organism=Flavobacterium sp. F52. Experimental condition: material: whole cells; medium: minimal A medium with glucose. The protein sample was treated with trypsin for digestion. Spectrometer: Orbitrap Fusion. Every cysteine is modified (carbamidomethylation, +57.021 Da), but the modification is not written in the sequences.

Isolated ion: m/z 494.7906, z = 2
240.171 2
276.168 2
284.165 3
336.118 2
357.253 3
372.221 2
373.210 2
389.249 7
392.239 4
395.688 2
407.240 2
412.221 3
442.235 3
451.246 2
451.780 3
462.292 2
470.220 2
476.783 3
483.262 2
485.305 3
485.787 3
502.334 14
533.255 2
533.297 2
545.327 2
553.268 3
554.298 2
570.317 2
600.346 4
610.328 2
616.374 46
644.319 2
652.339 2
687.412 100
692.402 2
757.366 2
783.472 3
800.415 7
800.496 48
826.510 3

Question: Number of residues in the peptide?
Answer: Length: 9 residues.

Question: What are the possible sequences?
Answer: {"STIANLLTR": "very strong"}

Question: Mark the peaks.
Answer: 276.17 y_2, 284.17 b_3-H2O, 372.22 y_3-NH3, 373.21 b_4, 389.25 y_3, 392.24 y_7-NH3++, 470.22 b_5-NH3, 485.31 y_4-NH3, 485.79 precursor-H2O++, 502.33 y_4, 600.35 b_6, 616.37 y_5, 687.41 y_6, 783.47 y_7-NH3, 800.50 y_7